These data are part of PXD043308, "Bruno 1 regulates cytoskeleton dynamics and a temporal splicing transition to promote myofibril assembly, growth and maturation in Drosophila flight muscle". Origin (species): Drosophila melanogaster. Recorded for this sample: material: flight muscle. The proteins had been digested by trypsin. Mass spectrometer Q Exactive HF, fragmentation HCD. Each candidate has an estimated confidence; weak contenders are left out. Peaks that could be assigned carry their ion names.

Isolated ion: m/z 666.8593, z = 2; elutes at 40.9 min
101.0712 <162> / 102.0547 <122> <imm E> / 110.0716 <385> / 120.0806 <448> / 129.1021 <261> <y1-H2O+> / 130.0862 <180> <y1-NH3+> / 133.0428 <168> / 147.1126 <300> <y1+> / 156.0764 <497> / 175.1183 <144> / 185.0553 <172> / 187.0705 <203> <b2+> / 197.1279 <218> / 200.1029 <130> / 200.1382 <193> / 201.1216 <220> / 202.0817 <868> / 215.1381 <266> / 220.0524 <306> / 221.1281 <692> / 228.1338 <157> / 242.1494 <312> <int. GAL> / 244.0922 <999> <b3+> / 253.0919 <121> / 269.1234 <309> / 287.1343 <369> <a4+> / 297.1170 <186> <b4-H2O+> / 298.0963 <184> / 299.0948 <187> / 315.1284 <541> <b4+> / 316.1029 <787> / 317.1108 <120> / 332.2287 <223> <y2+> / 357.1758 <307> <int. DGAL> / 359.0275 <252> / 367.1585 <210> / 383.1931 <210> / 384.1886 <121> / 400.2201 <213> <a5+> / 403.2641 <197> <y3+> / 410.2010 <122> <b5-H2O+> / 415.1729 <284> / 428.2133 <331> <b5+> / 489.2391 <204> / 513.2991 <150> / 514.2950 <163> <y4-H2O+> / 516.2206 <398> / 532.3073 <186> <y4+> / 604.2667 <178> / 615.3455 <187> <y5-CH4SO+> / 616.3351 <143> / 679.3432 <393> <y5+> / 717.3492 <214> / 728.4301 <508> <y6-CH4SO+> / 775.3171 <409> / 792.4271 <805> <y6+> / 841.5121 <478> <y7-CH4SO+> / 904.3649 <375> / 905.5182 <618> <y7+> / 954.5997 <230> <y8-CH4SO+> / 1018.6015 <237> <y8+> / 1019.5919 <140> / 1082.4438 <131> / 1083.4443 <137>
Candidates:
#1 ADGALLLM[+15.9949]EAK[+57.0215]K 90%
PTMs: oxidation on M8 and carbamidomethylation on K11
Molecular formula: C57H101N15O19S
Theoretical neutral mass: 1331.7119 Da
Precursor mass error: -5.9 ppm
Backbone bonds with an ion: 10 of 11
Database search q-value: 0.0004
Measured neutral mass: 1331.704 Da
Stretches of unproven order: A1-D2